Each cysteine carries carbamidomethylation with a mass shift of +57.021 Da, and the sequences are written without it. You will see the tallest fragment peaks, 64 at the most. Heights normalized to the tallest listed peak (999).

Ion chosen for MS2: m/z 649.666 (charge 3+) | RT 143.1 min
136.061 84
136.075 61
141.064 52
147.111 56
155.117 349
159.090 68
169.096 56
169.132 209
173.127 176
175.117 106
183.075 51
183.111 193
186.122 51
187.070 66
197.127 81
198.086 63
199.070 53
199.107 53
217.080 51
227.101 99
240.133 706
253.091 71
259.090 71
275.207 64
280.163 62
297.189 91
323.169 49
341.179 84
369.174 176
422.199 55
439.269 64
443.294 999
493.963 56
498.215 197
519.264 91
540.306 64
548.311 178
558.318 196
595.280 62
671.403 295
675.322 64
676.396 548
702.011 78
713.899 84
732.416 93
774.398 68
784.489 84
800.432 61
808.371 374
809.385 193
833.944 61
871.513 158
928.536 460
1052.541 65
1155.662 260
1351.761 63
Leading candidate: S(+79.97)LGEEPVGGLGSLLDPAKK, probability 99%
Mods: phosphorylation on S1 | Explained intensity: 68% | Cleavages seen: 11 of 18 | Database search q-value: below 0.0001 | Observed mass: 1945.976 Da
Assignments: y4 at 443.294 | b3-H3PO4 at 240.133 | y14^2 at 676.396 | y9 at 928.536 | b9-H3PO4 at 808.371 | y6 at 671.403 | y12 at 1155.662 | internal PV-CO at 169.132 | b5-H3PO4 at 498.215 | y5 at 558.318 | b2-H3PO4 at 183.111 | b4-H3PO4 at 369.174 | y8 at 871.513 | internal EP at 227.101 | internal PAK at 297.189 | y7 at 784.489 | internal PV at 197.127 | internal EE at 259.090 | a2 at 253.091 | internal GE at 187.070 | y2 at 275.207 | y5-H2O at 540.306 | y17^2 at 833.944 | y1 at 147.111 | internal PA at 169.096 | internal EP-CO at 199.107

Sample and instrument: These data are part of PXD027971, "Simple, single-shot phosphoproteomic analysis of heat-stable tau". The study covers Macaca mulatta and Rattus norvegicus. Sample details: material: dorsolateral prefrontal cortex; time: 25.3 years of age; age group: aged; extract: heat-stable fraction, TiO2 phosphopeptide enrichment. Digestion of the proteins employed trypsin. The measurements were made on Q Exactive.